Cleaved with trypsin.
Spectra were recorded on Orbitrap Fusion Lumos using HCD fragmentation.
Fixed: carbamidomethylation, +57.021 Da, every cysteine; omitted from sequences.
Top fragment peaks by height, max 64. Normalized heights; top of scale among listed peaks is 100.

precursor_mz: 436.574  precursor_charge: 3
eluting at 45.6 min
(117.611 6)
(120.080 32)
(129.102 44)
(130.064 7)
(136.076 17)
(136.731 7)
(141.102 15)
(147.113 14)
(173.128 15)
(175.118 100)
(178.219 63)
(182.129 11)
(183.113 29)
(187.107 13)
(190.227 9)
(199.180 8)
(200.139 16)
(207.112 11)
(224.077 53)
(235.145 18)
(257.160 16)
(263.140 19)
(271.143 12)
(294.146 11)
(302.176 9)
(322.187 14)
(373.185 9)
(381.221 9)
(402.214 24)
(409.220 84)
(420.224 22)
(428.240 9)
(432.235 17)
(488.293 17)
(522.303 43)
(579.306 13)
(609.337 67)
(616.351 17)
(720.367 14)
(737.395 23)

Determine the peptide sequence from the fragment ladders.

Precursor: m/z 436.574; charge: 3+; neutral mass: 1306.700 Da.

The y ladder begins at 19.018 (water plus a proton) and is read from the C-terminus:
y1 175.118: +156.100 = R
y2 322.187: +147.069 = F
y3 409.220: +87.033 = S
y4 522.303: +113.083 = L/I
y5 609.337: +87.034 = S
y6 737.395: +128.058 = Q
Beyond the last y ion, up to the whole peptide (MH+): 570.31 = an unassigned stretch

What the steps support is [gap 570.31]QSLSFR; they leave the rest open. Mass does not tell L from I, so L stands for either.

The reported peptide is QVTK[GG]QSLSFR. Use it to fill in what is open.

570.31 = QVTK[GG] (calculated 570.313)
The whole peptide comes to 1306.699 Da, against 1306.700 measured.

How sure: 99%
Peak annotations: immonium F 120.08, y1 175.12, a2 200.14, y2 322.19, y3 409.22, y4 522.30, y5 609.34, y6-NH3 720.37, y6 737.40